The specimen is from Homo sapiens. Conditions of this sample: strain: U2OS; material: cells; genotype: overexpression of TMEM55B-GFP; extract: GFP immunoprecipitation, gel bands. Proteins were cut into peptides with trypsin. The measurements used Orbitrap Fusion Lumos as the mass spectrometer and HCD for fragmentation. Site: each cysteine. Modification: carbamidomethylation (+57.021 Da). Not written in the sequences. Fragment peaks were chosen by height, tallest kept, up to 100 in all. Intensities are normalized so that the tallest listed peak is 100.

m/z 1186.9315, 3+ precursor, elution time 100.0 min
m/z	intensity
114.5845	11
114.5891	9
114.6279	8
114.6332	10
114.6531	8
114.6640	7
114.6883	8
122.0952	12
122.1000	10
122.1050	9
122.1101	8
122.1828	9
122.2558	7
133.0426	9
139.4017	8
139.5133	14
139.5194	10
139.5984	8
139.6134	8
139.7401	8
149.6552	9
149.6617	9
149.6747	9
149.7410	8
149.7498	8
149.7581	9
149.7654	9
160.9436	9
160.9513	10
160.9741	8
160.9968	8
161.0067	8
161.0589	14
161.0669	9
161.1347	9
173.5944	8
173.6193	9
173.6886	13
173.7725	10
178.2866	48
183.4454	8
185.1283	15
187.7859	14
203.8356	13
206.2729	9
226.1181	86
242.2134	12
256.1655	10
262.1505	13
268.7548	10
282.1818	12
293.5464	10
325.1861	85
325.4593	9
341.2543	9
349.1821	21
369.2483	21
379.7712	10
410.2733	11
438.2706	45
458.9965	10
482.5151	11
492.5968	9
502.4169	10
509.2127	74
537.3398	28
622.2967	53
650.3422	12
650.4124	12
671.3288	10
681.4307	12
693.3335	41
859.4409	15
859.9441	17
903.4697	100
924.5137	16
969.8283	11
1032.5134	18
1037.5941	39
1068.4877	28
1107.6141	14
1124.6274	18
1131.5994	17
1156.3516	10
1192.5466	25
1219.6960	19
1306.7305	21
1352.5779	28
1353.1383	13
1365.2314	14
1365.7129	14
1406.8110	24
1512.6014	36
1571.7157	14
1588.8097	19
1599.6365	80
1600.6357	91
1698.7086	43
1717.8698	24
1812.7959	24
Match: LAALLAQENLSLSVPQVIVSCCCEPLALCSSR
Reliability: 0.99
Mods: only the fixed ones; Theoretical neutral mass: 3557.7714 Da; Mass error: +0.4 ppm; Explained intensity: 58%; Bond coverage: 20 of 31; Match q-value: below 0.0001; Source protein: Zinc finger FYVE domain-containing protein 26 (ZFYVE26, Q68DK2); Order taken from the database: L1-A2, L5-Q7, E8-N9, L12-V14, P15-I18, P25-L26, S31-R32
Peak annotations:
  133.0426 immonium C(cam)
  185.1283 b2
  226.1181 internal-PQ
  256.1655 b3
  262.1505 y2
  282.1818 internal-PLA
  325.1861 internal-VPQ
  341.2543 a4
  349.1821 y3
  369.2483 b4
  438.2706 internal-PQVI
  509.2127 y4
  537.3398 internal-PQVIV
  622.2967 y5
  681.4307 b7
  693.3335 y6
  903.4697 y8
  924.5137 b9
  1032.5134 y9
  1037.5941 b10
  1068.4877 y18++
  1124.6274 b11
  1192.5466 y10
  1219.6960 b12-H2O
  1306.7305 b13-H2O
  1352.5779 y11
  1512.6014 y12
  1599.6365 y13
  1600.6357 y13 isotope
  1698.7086 y14